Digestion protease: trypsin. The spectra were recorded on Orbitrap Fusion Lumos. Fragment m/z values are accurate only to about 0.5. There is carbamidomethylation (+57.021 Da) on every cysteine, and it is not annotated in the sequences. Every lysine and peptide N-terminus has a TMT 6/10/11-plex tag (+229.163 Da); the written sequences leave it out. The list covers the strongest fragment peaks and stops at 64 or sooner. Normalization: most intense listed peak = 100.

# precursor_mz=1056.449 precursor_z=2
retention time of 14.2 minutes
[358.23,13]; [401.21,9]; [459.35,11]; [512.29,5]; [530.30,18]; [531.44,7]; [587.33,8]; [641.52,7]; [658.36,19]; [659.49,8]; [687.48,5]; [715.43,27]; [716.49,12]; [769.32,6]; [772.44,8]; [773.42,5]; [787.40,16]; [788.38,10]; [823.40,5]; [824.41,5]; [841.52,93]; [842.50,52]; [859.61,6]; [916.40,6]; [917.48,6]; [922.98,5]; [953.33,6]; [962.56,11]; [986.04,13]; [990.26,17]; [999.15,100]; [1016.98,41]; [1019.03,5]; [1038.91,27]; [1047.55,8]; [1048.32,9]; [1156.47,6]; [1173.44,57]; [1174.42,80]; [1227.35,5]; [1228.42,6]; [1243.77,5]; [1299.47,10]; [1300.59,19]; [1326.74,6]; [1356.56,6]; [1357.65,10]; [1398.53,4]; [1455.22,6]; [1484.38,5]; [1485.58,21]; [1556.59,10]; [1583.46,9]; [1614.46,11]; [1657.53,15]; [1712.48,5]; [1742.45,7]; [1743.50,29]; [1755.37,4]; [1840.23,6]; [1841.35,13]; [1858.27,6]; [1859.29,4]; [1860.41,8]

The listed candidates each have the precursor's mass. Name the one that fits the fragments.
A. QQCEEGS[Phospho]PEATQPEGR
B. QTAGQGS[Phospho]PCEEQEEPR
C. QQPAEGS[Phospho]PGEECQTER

B
The number of matched b and y ions is 2 for A, 12 for B and 1 for C.

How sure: very strong
Explained peaks: 358.23 -> b1 | 401.21 -> y3 | 459.35 -> b2 | 530.30 -> y4 or b3 | 587.33 -> b4 | 658.36 -> y5 | 659.49 -> y5 13C | 687.48 -> a5 | 715.43 -> b5 | 716.49 -> b5 13C | 769.32 -> y6-H2O | 772.44 -> b6 | 787.40 -> y6 | 788.38 -> y6 13C | 841.52 -> b7-H3PO4 | 842.50 -> b7-H3PO4 13C | 916.40 -> y7 | 1047.55 -> precursor-H2O++ | 1048.32 -> precursor-NH3++ | 1156.47 -> y9-NH3 | 1173.44 -> y9 | 1299.47 -> y11-H3PO4 | 1356.56 -> b11-H3PO4